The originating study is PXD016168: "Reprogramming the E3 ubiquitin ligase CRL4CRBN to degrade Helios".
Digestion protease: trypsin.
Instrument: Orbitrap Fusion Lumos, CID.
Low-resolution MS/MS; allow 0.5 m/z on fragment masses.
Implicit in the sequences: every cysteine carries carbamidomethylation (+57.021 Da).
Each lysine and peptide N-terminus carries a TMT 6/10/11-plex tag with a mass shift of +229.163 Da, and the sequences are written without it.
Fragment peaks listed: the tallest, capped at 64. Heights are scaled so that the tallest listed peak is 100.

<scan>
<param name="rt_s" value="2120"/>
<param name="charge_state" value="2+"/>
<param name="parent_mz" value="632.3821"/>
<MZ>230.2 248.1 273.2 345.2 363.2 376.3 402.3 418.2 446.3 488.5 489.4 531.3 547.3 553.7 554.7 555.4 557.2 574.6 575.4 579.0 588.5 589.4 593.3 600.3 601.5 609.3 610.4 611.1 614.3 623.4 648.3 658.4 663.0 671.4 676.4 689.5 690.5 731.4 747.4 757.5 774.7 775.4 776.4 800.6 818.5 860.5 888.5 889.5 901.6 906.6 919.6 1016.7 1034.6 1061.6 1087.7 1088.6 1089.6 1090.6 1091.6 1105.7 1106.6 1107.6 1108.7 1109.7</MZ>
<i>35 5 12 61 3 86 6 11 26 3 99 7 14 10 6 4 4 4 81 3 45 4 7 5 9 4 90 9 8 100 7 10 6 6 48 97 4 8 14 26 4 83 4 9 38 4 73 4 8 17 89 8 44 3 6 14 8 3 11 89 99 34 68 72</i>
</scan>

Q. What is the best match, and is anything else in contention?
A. DTETVLK
Certainty: secure, 99%

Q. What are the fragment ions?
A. 345.2 b1 | 376.3 y1 | 418.2 a2 | 446.3 b2 | 489.4 y2 | 547.3 a3 | 557.2 b3-H2O | 575.4 b3 | 588.5 y3 | 589.4 y3 iso1 | 623.4 precursor-H2O++ | 648.3 a4 | 658.4 b4-H2O | 671.4 y4-H2O | 676.4 b4 | 689.5 y4 | 690.5 y4 iso1 | 747.4 a5 | 757.5 b5-H2O | 775.4 b5 | 776.4 b5 iso1 | 800.6 y5-H2O | 818.5 y5 | 888.5 b6 | 889.5 b6 iso1 | 901.6 y6-H2O | 919.6 y6

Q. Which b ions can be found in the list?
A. b1, b2, b3, b4, b5 and b6.

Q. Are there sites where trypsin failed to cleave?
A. No missed sites.